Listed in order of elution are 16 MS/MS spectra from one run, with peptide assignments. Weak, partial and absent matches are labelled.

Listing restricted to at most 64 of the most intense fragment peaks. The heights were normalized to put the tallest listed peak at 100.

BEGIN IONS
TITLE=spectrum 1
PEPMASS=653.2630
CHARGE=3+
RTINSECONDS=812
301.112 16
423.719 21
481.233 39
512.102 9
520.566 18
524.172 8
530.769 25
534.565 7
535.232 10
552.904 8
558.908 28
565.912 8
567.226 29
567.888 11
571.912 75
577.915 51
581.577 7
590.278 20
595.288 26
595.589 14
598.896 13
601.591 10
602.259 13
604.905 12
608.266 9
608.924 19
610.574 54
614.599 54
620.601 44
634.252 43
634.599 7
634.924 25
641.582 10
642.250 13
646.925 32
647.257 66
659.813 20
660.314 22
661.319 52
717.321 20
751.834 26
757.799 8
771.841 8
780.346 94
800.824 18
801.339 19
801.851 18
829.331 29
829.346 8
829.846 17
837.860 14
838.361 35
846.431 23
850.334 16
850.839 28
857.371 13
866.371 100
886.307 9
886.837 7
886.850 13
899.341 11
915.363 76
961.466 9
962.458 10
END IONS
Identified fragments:
* 590.278 = y6
* 661.319 = y7 +A
* 846.431 = y9 +GK
* 423.719 = y9 2+
* 961.466 = y10 +D
* 481.233 = y10 2+
* 530.769 = y11 2+ +V
* 595.288 = y12 2+ +E
* 659.813 = y13 2+ +E
* 717.321 = y14 2+ +D
* 800.824 = y15 2+ +S(+79.97)
* 829.331 = y16 2+ +G
* 886.850 = y17 2+ +D
* 915.363 = y18 2+ +G
* 610.574 = y18 3+
* 634.252 = y19 3+ +A
* 301.112 = b4
* 751.834 = y15-H3PO4 2+
* 780.346 = y16-H3PO4 2+
* 837.860 = y17-H3PO4 2+
* 866.371 = y18-H3PO4 2+
* 899.341 = b10-H3PO4
* 620.601 = p-H3PO4 3+
* 647.257 = p-H2O 3+
* 660.314 = y13 2+ iso1
Sequence: GAGDGS(+79.97)DEEVDGKADGAEAK
How sure: 99%
Modifications: phosphorylation on S6; Formula: C73H117N22O39P; Monoisotopic mass: 1956.7586 Da; Mass error: +4.4 ppm; Intensity explained: 56%; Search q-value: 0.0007; Protein's organism: Homo sapiens; Neutral mass: 1956.767 Da; Order taken from the database: G12-K13, D15-K20

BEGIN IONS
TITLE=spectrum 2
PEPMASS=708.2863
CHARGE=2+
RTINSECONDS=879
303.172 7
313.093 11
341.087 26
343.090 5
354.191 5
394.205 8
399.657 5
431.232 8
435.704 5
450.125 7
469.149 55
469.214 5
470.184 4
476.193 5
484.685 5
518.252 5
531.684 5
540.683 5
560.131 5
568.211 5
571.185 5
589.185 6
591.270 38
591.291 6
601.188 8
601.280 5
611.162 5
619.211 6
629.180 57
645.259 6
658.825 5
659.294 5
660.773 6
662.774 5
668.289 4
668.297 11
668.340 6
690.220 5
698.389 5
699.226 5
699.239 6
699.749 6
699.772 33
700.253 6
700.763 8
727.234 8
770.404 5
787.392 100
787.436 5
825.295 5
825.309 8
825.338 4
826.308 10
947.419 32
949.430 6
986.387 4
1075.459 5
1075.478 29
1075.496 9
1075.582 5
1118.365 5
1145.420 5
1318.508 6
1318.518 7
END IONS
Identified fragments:
* 303.172 = y2 +QR
* 431.232 = y3 +Q
* 591.270 = y4 +C(+57.02)
* 787.392 = y6 +PV
* 394.205 = y6 2+
* 947.419 = y7 +C(+57.02)
* 1075.478 = y8 +Q
* 1318.508 = y9 +Y(+79.97)
* 341.087 = b2 +PY(+79.97)
* 469.149 = b3 +Q
* 629.180 = b4 +C(+57.02)
* 825.295 = b6 +PV
* 611.162 = b4-H2O
* 313.093 = a2
* 601.188 = a4
* 659.294 = p-H3PO4 2+
* 699.772 = p-NH3 2+
Sequence: PY(+79.97)QC(+57.02)PVC(+57.02)QQR
How sure: 99%
Modifications: phosphorylation on Y2, carbamidomethylation on C4 and carbamidomethylation on C7; Formula: C55H87N18O20PS2; Monoisotopic mass: 1414.5523 Da; Mass error: +4.1 ppm; Intensity explained: 62%; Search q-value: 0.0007; Protein's organism: Homo sapiens; Neutral mass: 1414.558 Da; Order taken from the database: P5-V6, Q9-R10

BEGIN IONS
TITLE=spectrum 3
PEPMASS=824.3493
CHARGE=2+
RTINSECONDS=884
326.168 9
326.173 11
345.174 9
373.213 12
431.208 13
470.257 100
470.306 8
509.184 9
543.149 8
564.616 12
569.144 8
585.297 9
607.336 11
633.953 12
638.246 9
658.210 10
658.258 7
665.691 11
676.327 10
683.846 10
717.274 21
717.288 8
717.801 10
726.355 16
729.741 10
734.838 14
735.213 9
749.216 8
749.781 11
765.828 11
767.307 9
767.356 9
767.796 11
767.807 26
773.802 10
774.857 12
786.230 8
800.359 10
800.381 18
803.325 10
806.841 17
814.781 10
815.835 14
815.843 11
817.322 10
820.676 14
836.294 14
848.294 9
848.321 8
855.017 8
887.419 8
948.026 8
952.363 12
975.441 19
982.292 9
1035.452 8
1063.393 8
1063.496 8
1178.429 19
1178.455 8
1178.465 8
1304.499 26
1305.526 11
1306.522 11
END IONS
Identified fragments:
* 373.213 = y3 +PEK
* 470.257 = y4 +P
* 585.297 = y5 +D
* 800.381 = y7 +SQ
* 887.419 = y8 +S
* 1304.499 = y11 +SY(+79.97)S
* 717.274 = y12 2+ +E
* 767.796 = y13 2+ +T
* 431.208 = b4
* 848.321 = b7 +Y(+79.97)SS
* 1063.393 = b9 +SQ
* 1178.429 = b10 +D
* 326.173 = b3-H2O
* 815.835 = p-NH3 2+
Sequence: LTESY(+79.97)SSSQDPPEK
How sure: 80%
Also possible: LTESYS(+79.97)SSQDPPEK, probability 15%
Too few site-determining ions to place the modification firmly.
Protein's organism: Homo sapiens; Neutral mass: 1646.684 Da

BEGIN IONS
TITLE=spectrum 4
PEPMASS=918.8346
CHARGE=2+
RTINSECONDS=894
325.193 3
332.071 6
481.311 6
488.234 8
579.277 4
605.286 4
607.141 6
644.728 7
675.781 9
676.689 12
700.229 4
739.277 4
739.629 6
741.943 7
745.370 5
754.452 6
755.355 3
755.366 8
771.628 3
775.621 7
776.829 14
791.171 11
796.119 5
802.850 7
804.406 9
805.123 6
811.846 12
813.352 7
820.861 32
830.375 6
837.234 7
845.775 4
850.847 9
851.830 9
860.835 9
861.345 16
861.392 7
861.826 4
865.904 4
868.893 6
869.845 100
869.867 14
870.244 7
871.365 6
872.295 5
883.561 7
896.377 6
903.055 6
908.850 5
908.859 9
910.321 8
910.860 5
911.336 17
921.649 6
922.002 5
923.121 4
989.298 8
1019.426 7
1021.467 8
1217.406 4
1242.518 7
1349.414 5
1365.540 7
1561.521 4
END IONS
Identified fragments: none made
Sequence: no confident match
Neutral mass: 1835.655 Da

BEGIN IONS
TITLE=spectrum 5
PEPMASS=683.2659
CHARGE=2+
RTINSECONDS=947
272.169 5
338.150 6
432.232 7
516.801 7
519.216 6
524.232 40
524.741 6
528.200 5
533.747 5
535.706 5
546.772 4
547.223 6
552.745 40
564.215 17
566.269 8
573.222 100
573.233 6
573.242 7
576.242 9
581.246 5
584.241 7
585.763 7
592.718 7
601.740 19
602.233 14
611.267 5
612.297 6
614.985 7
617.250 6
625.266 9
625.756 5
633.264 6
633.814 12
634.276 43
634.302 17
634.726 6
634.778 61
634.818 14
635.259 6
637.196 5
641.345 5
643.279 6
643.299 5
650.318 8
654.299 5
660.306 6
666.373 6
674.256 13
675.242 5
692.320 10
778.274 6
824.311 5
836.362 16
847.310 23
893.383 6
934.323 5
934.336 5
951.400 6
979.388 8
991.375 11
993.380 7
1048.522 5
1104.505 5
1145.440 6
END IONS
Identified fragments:
* 566.269 = y6
* 847.310 = y9 +GGS(+79.97)
* 934.336 = y10 +S
* 991.375 = y11 +G
* 1145.440 = y13 +PG
* 573.222 = y13 2+
* 601.740 = y14 2+ +G
* 519.216 = b6
* 576.242 = b7 +G
* 633.264 = b8 +G
* 692.320 = y8-H3PO4
* 836.362 = y10-H3PO4
* 893.383 = y11-H3PO4
* 524.232 = y13-H3PO4 2+
* 564.215 = y13-H2O 2+
* 552.745 = y14-H3PO4 2+
* 979.388 = b12-H3PO4
* 634.276 = p-H3PO4 2+
* 674.256 = p-H2O 2+
* 634.778 = p-H3PO4 2+ iso1
Sequence: YGPGGSGGS(+79.97)GGYGGR
How sure: 99%
Modifications: phosphorylation on S9; Formula: C53H77N18O23P; Monoisotopic mass: 1364.5147 Da; Mass error: +1.9 ppm; Intensity explained: 61%; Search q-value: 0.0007; Protein's organism: Homo sapiens; Neutral mass: 1364.517 Da; Order taken from the database: P3-G4, G10-R15

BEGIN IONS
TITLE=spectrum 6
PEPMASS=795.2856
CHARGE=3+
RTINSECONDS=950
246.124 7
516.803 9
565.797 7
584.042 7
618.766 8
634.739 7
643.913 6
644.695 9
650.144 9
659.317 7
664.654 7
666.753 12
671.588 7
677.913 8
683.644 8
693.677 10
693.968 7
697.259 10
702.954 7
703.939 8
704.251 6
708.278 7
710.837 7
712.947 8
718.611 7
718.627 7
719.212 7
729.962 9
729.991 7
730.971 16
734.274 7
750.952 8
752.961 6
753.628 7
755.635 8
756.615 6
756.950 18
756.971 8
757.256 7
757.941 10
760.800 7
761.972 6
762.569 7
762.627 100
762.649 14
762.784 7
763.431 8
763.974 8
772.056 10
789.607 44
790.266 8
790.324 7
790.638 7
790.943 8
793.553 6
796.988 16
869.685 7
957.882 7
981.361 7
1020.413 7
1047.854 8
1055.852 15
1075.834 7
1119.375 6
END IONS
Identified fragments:
* 643.913 = y15 3+
* 1055.852 = y16 2+ +T(+79.97)
* 704.251 = y16 3+
* 1119.375 = b17 2+
* 246.124 = a2
* 762.627 = p-H3PO4 3+
* 789.607 = p-NH3 3+
Sequence: C(+57.02)LT(+79.97)PQRERSGS(+79.97)ES(+79.97)S(+79.97)VDQK
How sure: 10%
Also possible: C(+57.02)LT(+79.97)PQRERS(+79.97)GSES(+79.97)S(+79.97)VDQK, probability 10%; C(+57.02)LT(+79.97)PQRERS(+79.97)GS(+79.97)ES(+79.97)SVDQK, probability 5%; C(+57.02)LT(+79.97)PQRERS(+79.97)GS(+79.97)ESS(+79.97)VDQK, probability 5%
Too few site-determining ions to place the modification firmly.
Neutral mass: 2382.835 Da

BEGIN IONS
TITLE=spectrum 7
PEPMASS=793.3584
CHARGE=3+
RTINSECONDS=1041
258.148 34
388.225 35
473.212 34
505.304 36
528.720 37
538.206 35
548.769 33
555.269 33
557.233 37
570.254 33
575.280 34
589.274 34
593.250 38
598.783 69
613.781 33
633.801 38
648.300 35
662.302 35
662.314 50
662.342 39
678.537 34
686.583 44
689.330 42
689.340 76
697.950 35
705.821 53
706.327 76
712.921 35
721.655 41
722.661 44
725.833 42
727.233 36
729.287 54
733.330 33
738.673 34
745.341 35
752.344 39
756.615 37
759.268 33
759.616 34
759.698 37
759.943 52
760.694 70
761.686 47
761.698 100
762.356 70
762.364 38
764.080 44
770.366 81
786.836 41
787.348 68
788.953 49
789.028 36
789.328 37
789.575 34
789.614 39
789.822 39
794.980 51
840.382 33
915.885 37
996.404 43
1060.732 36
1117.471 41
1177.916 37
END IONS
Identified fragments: none made
Sequence: no reliable match
Neutral mass: 2377.053 Da

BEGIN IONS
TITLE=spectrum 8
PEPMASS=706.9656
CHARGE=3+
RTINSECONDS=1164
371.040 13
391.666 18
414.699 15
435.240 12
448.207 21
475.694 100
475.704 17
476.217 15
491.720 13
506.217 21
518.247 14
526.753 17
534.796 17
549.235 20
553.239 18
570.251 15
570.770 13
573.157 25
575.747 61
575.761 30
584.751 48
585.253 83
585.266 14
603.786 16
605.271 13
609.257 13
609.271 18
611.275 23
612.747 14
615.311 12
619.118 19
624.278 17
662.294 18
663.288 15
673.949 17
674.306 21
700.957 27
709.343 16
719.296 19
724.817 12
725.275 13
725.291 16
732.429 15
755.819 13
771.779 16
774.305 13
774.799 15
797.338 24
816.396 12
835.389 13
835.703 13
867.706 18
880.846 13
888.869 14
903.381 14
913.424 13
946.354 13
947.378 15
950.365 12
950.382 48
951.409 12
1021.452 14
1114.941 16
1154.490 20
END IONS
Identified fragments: none made
Sequence: unknown
Neutral mass: 2117.875 Da

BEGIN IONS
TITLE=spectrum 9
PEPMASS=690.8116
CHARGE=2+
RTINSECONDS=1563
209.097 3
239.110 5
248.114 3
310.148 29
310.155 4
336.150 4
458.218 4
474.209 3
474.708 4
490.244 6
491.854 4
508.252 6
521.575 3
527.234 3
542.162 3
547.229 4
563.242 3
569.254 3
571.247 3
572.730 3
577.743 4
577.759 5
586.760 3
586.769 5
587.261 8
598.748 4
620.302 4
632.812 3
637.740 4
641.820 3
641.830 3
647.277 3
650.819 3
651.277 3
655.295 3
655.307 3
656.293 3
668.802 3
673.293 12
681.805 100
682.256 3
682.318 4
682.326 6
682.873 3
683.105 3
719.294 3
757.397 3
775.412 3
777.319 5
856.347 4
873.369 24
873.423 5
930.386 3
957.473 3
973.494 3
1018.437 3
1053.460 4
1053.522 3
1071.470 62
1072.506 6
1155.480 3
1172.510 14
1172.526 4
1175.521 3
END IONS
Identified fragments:
* 719.294 = y5
* 873.369 = y7 +PG
* 1071.470 = y9 +PT
* 1172.510 = y10 +T
* 586.760 = y10 2+
* 655.295 = y11 2+ +H
* 310.148 = b3 +AHT
* 508.252 = b5 +PT
* 775.412 = b8 +PGI
* 1018.437 = b9 +Y(+79.97)
* 856.347 = y7-NH3
* 1053.460 = y9-H2O
* 527.234 = y9-H2O 2+
* 1155.480 = y10-NH3
* 577.759 = y10-H2O 2+
* 490.244 = b5-H2O
* 757.397 = b8-H2O
* 641.820 = p-H3PO4 2+
* 681.805 = p-H2O 2+
Sequence: AHTPTPGIY(+79.97)MGR
How sure: 99%
Modifications: phosphorylation on Y9; Formula: C57H90N17O19PS; Monoisotopic mass: 1379.6057 Da; Mass error: +2.1 ppm; Intensity explained: 62%; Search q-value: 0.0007; Protein's organism: Homo sapiens; Neutral mass: 1379.609 Da; Order taken from the database: P4-T5, P6-G7, M10-R12

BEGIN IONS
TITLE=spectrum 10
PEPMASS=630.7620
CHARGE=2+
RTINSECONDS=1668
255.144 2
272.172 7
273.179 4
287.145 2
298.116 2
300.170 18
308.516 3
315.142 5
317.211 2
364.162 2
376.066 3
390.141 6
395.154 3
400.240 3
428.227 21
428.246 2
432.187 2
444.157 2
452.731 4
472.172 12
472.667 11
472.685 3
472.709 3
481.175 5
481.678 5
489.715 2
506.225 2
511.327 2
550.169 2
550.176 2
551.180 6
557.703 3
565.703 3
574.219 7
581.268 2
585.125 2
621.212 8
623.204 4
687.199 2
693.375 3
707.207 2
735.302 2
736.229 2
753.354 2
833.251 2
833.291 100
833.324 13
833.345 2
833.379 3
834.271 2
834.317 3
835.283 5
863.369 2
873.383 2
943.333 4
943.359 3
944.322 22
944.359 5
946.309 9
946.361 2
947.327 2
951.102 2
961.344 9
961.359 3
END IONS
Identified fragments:
* 390.141 = y2 +Y(+79.97)K
* 550.176 = y3 +C(+57.02)
* 621.212 = y4 +A
* 736.229 = y5 +D
* 833.291 = y6 +P
* 961.344 = y7 +Q
* 481.175 = y7 2+
* 574.219 = y8 2+ +W
* 300.170 = b2 +LW
* 428.227 = b3 +Q
* 943.333 = y7-H2O
* 944.322 = y7-NH3
* 472.172 = y7-H2O 2+
* 472.667 = y7-NH3 2+
* 565.703 = y8-NH3 2+
* 272.172 = a2
* 400.240 = a3
* 315.142 = int. WQ
* 481.678 = y7 2+ iso1
Sequence: LWQPDAC(+57.02)Y(+79.97)K
How sure: 99%
Modifications: carbamidomethylation on C7 and phosphorylation on Y8; Formula: C54H78N13O18PS; Monoisotopic mass: 1259.5046 Da; Mass error: +3.8 ppm; Intensity explained: 65%; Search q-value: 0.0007; Protein's organism: Homo sapiens; Neutral mass: 1259.509 Da; Order taken from the database: Y8-K9

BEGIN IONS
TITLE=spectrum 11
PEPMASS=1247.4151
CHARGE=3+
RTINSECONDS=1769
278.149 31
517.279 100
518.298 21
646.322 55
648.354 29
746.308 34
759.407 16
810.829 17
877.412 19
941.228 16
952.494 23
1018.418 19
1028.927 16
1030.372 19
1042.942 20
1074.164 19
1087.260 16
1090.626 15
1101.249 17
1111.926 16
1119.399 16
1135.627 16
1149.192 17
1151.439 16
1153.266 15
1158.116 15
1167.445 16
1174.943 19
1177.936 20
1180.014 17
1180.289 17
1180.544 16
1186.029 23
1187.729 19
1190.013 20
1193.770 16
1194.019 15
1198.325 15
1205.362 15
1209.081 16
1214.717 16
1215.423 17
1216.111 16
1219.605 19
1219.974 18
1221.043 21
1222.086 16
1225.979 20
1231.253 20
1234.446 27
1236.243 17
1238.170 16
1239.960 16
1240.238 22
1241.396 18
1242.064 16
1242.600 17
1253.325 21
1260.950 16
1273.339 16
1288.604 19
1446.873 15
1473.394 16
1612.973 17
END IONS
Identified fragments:
* 278.149 = y2 +MK
* 517.279 = y5 +PAA
* 646.322 = y6 +E
* 759.407 = y7 +I
* 746.308 = y13 2+
* 810.829 = y14 2+ +E
* 1234.446 = y21 2+
* 1273.339 = b10
* 1241.396 = p-H2O 3+
Sequence: DEEEDDDS(+79.97)EEDEEDDEDEDEDEDEIEPAAMK
How sure: 60%
Neutral mass: 3739.223 Da

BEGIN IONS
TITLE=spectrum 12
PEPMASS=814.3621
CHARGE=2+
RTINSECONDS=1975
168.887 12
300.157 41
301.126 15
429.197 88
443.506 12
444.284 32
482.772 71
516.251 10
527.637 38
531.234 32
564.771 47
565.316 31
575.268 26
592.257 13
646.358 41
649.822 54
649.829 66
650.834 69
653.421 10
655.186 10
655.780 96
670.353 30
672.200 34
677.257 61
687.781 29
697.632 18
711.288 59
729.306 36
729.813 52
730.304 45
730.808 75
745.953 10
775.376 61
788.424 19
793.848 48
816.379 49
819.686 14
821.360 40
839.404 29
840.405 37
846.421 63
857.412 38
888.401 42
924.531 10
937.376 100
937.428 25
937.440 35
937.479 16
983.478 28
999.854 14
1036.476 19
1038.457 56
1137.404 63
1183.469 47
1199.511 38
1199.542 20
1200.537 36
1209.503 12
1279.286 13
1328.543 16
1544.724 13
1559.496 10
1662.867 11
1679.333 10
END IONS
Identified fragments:
* 565.316 = y4
* 937.376 = y6 +Y(+79.97)E
* 1199.511 = y8 +YV
* 1328.543 = y9 +E
* 729.306 = y10 2+ +E
* 300.157 = b3 +AVE
* 429.197 = b4 +E
* 592.257 = b5 +Y
* 655.780 = y9-H2O 2+
* 729.813 = y10 2+ iso1
Sequence: AVEEYVY(+79.97)EFRDK
How sure: 90%
Also possible: AVEEY(+79.97)VYEFRDK, probability 5%
Too few site-determining ions to place the modification firmly.
Modifications: phosphorylation on Y7; Formula: C71H103N16O26P; Monoisotopic mass: 1626.6967 Da; Mass error: +7.9 ppm; Intensity explained: 22%; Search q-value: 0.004; Protein's organism: Homo sapiens; Neutral mass: 1626.710 Da; Order taken from the database: A1-V2, Y7-E8, F9-K12

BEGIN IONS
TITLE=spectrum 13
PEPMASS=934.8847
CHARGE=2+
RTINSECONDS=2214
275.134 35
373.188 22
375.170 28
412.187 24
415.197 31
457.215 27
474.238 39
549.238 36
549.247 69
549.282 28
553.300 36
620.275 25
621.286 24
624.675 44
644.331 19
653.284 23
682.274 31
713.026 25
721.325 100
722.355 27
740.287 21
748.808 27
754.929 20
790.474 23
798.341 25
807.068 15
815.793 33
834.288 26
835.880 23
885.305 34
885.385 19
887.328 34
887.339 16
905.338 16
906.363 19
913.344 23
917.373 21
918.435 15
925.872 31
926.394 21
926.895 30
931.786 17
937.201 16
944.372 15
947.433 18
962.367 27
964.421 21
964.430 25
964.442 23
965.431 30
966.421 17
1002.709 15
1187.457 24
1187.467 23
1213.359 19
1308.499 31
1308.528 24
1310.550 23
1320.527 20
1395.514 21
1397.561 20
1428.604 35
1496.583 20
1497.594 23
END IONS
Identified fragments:
* 549.247 = y4
* 620.275 = y5 +A
* 721.325 = y6 +T
* 964.430 = y8 +GW
* 1308.499 = y10 +TY(+79.97)
* 1395.514 = y11 +S
* 1496.583 = y12 +T
* 748.808 = y12 2+
* 798.341 = y13 2+ +V
* 373.188 = b3 +C(+57.02)IV
* 474.238 = b4 +T
* 905.338 = b7 +STY(+79.97)
* 962.367 = b8 +G
* 1320.527 = b11 +WTA
* 740.287 = y12-NH3 2+
* 887.339 = b7-H2O
* 944.372 = b8-H2O
* 925.872 = p-H2O 2+
* 965.431 = y8 iso1
* 1497.594 = y12 iso1
Sequence: C(+57.02)IVTSTY(+79.97)GWTANMER
How sure: 98%
Modifications: carbamidomethylation on C1 and phosphorylation on Y7; Formula: C76H118N21O28PS2; Monoisotopic mass: 1867.7634 Da; Mass error: -4.6 ppm; Intensity explained: 36%; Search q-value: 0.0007; Neutral mass: 1867.755 Da; Order taken from the database: C1-I2, T6-Y7, N12-R15

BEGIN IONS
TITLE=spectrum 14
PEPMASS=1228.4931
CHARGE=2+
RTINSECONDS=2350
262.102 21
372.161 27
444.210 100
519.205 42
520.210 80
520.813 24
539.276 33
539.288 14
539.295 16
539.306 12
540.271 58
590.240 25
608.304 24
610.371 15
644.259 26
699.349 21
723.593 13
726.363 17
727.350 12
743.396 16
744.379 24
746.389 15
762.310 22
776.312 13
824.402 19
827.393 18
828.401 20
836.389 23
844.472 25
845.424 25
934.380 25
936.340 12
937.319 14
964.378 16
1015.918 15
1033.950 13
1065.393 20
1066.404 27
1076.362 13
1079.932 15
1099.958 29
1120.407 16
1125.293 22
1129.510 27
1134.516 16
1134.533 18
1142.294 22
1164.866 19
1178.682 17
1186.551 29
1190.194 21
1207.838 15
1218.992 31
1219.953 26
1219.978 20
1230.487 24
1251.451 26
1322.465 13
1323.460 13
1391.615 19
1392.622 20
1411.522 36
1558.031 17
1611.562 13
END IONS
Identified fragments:
* 262.102 = y2 +EN
* 519.205 = y5 +EGA
* 590.240 = y6 +A
* 776.312 = y8 +DA
* 936.340 = y9 +C(+57.02)
* 1065.393 = y10 +E
* 1251.451 = y12 +GE
* 1322.465 = y13 +A
* 1611.562 = y16 +SDS
* 444.210 = b4
* 644.259 = y7-NH3
* 539.288 = b5-H2O
* 540.271 = b5-NH3
* 827.393 = b7-NH3
* 1186.551 = b11-H2O
* 1218.992 = p-H2O 2+
* 520.210 = y5 iso1
* 828.401 = b7-NH3 iso1
* 1066.404 = y10 iso1
* 1323.460 = y13 iso1
Sequence: DNLTLWTSDSAGEEC(+57.02)DAAEGAEN with an M+1 precursor
How sure: 30%
Also possible: DN(+0.98)LTLWTSDSAGEEC(+57.02)DAAEGAEN, probability 15%
Deamidation and a 13C precursor both add about 1 Da.
Neutral mass: 2454.972 Da (M+1 peak)

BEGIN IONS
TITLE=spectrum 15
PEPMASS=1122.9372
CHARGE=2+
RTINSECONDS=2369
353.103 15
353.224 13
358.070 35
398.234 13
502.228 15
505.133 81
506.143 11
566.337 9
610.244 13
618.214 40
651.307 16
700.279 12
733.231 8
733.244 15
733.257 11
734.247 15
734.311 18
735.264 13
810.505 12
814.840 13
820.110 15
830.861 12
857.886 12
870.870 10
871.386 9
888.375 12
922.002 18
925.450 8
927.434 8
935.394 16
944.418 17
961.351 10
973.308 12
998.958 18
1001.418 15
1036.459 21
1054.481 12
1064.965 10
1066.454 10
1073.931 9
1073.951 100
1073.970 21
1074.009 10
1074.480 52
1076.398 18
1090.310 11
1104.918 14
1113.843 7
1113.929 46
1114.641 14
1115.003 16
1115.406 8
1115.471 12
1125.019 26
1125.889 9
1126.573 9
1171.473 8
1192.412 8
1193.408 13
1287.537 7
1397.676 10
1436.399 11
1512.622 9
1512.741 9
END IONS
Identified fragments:
* 358.070 = y3 +GS(+79.97)D
* 505.133 = y4 +F
* 618.214 = y5 +L
* 733.244 = y6 +D
* 961.351 = y8 +DI
* 1076.398 = y9 +D
* 398.234 = b4
* 566.337 = b6 +PA
* 1054.481 = b10
* 700.279 = b13 2+ +DDD
* 1512.622 = b14 +I
* 870.870 = b16 2+ +DL
* 944.418 = b17 2+ +F
* 1036.459 = b10-H2O
* 935.394 = b17-H2O 2+
* 1073.951 = p-H3PO4 2+
* 1113.929 = p-H2O 2+
Sequence: KPATPAEDDEDDDIDLFGS(+79.97)D
How sure: 99%
Modifications: phosphorylation on S19; Formula: C90H134N21O44P; Monoisotopic mass: 2243.8631 Da; Mass error: -1.5 ppm; Intensity explained: 43%; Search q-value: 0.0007; Protein's organism: Homo sapiens; Neutral mass: 2243.860 Da; Order taken from the database: K1-T4, P5-A6, E7-E10, G18-D20

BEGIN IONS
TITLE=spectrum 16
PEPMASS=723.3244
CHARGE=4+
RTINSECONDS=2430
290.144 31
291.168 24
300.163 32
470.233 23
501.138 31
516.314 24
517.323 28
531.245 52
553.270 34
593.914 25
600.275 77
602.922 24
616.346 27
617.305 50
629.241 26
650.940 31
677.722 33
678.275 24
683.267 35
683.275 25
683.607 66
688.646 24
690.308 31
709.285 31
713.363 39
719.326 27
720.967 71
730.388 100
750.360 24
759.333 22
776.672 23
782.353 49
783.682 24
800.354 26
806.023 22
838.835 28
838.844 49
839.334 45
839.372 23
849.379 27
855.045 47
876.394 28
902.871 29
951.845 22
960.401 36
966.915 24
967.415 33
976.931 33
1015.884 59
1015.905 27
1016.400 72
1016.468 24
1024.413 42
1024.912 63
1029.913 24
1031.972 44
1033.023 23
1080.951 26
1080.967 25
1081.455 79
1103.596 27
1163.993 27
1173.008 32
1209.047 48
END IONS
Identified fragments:
* 838.835 = y13 2+
* 902.871 = y14 2+ +Q
* 1024.413 = y16 2+ +QD
* 683.275 = y16 3+
* 1080.951 = y17 2+ +I
* 720.967 = y17 3+
* 1173.008 = y19 2+ +AL
* 782.353 = y19 3+
* 806.023 = y20 3+ +A
* 855.045 = y21 3+ +F
* 617.305 = b7
* 730.388 = b8 +L
* 553.270 = y9-NH3 2+
* 1015.905 = y16-NH3 2+
* 1031.972 = y17-H3PO4 2+
* 1163.993 = y19-H2O 2+
* 600.275 = b7-NH3
* 713.363 = b8-NH3
* 839.334 = y13 2+ iso1
* 1024.912 = y16 2+ iso1
Sequence: GGNVFAALIQDQS(+79.97)EEEEEEEKHPPK
How sure: 75%
Neutral mass: 2889.268 Da

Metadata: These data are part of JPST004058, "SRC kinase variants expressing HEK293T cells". Taxonomy: Homo sapiens. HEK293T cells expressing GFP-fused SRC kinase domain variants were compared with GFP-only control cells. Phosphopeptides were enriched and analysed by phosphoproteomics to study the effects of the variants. Experimental condition: strain: HEK293T; material: cell lysate; extract: TiO2 phosphopeptide enrichment. Protein digestion was performed with trypsin.